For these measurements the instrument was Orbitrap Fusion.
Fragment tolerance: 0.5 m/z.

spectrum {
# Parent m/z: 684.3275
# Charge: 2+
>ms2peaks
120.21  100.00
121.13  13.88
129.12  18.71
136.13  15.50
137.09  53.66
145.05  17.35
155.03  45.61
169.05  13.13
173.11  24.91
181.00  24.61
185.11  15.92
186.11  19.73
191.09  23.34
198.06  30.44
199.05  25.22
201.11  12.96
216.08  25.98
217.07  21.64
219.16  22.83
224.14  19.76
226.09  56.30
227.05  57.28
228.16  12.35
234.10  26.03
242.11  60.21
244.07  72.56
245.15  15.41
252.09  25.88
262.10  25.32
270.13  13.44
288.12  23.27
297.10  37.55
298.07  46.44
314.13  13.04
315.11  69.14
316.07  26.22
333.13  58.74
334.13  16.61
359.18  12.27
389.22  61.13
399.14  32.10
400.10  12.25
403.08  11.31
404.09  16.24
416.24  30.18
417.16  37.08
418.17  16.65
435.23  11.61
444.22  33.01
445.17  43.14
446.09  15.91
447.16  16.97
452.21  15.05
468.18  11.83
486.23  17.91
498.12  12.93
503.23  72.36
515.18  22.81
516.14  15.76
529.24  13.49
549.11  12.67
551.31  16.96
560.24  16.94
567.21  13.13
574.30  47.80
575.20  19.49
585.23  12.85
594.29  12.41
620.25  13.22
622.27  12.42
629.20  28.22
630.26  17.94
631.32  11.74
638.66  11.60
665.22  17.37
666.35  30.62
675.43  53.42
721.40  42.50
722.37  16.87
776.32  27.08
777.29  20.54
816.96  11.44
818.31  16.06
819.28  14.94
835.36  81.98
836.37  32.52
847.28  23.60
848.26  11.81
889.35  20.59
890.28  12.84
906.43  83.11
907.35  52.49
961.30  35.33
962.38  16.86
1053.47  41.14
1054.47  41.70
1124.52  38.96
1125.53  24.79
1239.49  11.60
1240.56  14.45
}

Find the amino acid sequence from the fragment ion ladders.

The precursor m/z of 684.3275 at charge 2+ translates to a neutral mass of 1366.640 Da.

Start at 19.018 (water plus a proton) and follow the y series from the C-terminus:
y? 155.03: +136.01 = residues left unassigned
y? 242.11: +87.08 = S
y? 389.22: +147.11 = F
y? 503.23: +114.01 = N
y? 574.30: +71.07 = A
y? 721.40: +147.10 = F
y? 835.36: +113.96 = N
y? 906.43: +71.07 = A
y? 1053.47: +147.04 = F
y? 1124.52: +71.05 = A
y? 1239.49: +114.97 = D
Final y -> MH+: 128.16 = K/Q

b ladder as read from the N-terminus, with a proton (1.007) as the base:
b2 244.07: +243.06 = a gap that fits D + K/Q, or E + N, or G + W, or R + S (order open)
b3 315.11: +71.04 = A

That gives (K/Q)DAFANFANFS{136.01}; these steps do not settle the rest.

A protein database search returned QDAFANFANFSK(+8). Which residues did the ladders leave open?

136.01: K(+8), 136.109 by calculation
Peptide mass: 1366.640 Da (calculated).

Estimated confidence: confident, 99%
What each peak is: 155.03: y1; 242.11: y2; 389.22: y3; 503.23: y4; 574.30: y5; 721.40: y6; 835.36: y7; 906.43: y8; 1053.47: y9; 1124.52: y10; 1239.49: y11; 620.25: y11 2+; 244.07: b2; 315.11: b3; 137.09: y1-H2O; 224.14: y2-H2O; 486.23: y4-NH3; 818.31: y7-NH3; 226.09: b2-H2O; 227.05: b2-NH3; 297.10: b3-H2O; 298.07: b3-NH3; 444.22: b4-H2O; 445.17: b4-NH3; 515.18: b5-H2O; 629.20: b6-H2O; 776.32: b7-H2O; 847.28: b8-H2O; 216.08: a2; 675.43: precursor-H2O 2+; 120.21: Imm-F; 446.09: b4-NH3 iso1; 575.20: y5 iso1; 722.37: y6 iso1; 836.37: y7 iso1; 848.26: b8-H2O iso1; 907.35: y8 iso1; 1125.53: y10 iso1